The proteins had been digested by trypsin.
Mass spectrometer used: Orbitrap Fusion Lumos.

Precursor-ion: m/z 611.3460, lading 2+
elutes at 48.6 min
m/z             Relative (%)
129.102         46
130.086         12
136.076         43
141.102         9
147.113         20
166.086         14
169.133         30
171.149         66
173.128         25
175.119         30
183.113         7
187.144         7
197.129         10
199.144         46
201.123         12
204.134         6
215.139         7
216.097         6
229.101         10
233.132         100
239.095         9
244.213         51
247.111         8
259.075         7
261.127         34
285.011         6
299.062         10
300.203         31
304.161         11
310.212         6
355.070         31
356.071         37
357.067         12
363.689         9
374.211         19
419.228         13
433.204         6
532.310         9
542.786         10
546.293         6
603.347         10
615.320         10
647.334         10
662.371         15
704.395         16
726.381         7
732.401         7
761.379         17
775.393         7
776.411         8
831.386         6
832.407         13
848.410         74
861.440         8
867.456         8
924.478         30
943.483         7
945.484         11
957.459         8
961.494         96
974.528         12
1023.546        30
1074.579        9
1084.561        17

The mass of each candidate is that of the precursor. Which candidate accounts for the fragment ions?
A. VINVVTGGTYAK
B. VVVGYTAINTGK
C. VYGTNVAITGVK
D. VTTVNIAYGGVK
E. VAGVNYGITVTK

Candidate B. Match counts for b and y ions: 1 for A, 10 for B, 1 for C, 2 for D and 2 for E.

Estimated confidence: 0.99
Explained peaks: 129.102 = y1-H2O; 130.086 = y1-NH3; 136.076 = imm(Y); 147.113 = y1; 171.149 = a2; 199.144 = b2; 204.134 = y2; 419.228 = y4; 532.310 = y5; 603.347 = y6; 704.395 = y7; 867.456 = y8; 924.478 = y9; 1023.546 = y10
Likely interfering peptide: M[Oxidation]ILSNTLEER (2+), giving 175.119 = y1; 261.127 = b2; 304.161 = y2; 374.211 = b3; 433.204 = y3; 647.334 = y5; 761.379 = y6; 848.410 = y7; 961.494 = y8; 1074.579 = y9